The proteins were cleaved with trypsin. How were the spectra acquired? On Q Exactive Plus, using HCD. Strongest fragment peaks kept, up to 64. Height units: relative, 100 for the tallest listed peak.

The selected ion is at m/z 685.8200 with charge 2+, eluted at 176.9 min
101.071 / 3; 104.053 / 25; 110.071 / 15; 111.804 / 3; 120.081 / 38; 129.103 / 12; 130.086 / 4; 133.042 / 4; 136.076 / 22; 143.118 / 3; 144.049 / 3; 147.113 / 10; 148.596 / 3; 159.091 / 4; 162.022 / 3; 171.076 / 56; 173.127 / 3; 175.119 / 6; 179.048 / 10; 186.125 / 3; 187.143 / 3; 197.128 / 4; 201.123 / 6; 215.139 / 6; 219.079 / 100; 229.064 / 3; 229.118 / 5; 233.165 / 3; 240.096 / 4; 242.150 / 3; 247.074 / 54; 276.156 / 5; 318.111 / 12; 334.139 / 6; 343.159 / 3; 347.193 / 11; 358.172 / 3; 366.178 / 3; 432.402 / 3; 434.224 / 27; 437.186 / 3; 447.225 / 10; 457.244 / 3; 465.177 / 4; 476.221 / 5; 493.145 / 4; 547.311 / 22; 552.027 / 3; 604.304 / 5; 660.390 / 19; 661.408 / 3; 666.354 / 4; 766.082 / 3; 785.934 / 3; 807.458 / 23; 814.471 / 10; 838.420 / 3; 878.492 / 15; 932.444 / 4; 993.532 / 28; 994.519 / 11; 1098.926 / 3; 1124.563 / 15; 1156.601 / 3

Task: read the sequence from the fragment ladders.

The precursor, m/z 685.8200 with charge state 2+, has neutral mass 1369.625 Da.

The y series is read from the C-terminus and starts from water plus a proton (19.018):
y1 147.113: +128.095 = K
y2 276.156: +129.043 = E
y3 347.193: +71.037 = A
y4 434.224: +87.031 = S
y5 547.311: +113.087 = L/I
y6 660.390: +113.079 = L/I
y7 807.458: +147.068 = F
y8 878.492: +71.034 = A
y9 993.532: +115.040 = D
y10 1124.563: +131.031 = M
Gap from the last y ion to MH+: 246.07 = a gap that may be D + M (this step gives no order)

b ions read from the N-terminal end; the starting point is a proton (1.007):
b2 247.074: +246.067 = a gap that may be D + M (this step gives no order)
b4 493.145: +246.071 = a gap that may be D + M (this step gives no order)

Partial sequence: <246.067>MDAFLLSAEK. Read L as L or I.

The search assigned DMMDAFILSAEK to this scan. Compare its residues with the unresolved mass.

Gap 246.067 -> DM (246.067)
Total: 1369.626 Da calculated, 1369.625 Da from the precursor.

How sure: almost certain, 99%
Interpreted peaks:
mz,ion
219.079,a2
247.074,b2
120.081,immonium F
993.532,y9
434.224,y4
104.053,immonium M
807.458,y7
547.311,y5
660.390,y6
878.492,y8
1124.563,y10
318.111,internal MDA
129.103,y1-H2O
347.193,y3
147.113,y1
447.225,internal DAFI
334.139,internal DAF
201.123,internal LS
276.156,y2
493.145,b4
130.086,y1-NH3
465.177,internal MDAF
173.127,internal LS-CO
229.064,b2-H2O